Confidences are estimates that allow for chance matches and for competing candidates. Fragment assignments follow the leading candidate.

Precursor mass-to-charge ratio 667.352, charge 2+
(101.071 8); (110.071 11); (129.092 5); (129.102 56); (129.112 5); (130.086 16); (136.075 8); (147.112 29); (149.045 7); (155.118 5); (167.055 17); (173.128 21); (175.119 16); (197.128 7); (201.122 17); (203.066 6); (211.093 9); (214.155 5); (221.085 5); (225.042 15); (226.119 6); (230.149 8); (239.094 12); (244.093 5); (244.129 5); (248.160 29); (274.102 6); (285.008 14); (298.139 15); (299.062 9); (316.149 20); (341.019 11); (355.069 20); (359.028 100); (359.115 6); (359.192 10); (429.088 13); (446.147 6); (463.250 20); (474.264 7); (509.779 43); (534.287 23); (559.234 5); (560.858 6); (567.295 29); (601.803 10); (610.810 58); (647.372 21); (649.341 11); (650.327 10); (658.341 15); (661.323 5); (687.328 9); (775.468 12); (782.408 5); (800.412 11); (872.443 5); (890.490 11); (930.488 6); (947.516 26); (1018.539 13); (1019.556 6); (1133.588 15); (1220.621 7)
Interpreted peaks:
101.07 → imm. Q
129.10 → y1-H2O
130.09 → y1-NH3
147.11 → y1
173.13 → a2
201.12 → b2
203.07 → int(SD)
230.15 → y2-H2O
244.09 → int(DAG)
244.13 → int(DK)
248.16 → y2
274.10 → int(SDA)
298.14 → b3-H2O
316.15 → b3
359.19 → y3-NH3
463.25 → y4
474.26 → y9^2
509.78 → y10^2
534.29 → y5
559.23 → b6
567.30 → y11^2
601.80 → y12-H2O^2
610.81 → y12^2
647.37 → y6
658.34 → parent-H2O^2
687.33 → b7
775.47 → y7
782.41 → b8-H2O
800.41 → b8
890.49 → y8
930.49 → y9-NH3
947.52 → y9
1018.54 → y10
1133.59 → y11
1220.62 → y12
Candidates, best first:
  LSDAGDKIASQTK | confident, 99%
Chemical formula: C55H96N16O22 | Calculated mass: 1332.6885 Da | Backbone bonds with an ion: 11 of 12 | Observed mass: 1332.689 Da | Stretches of unproven order: S10-Q11

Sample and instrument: Digested with trypsin. What were the spectra measured on? Q Exactive HF.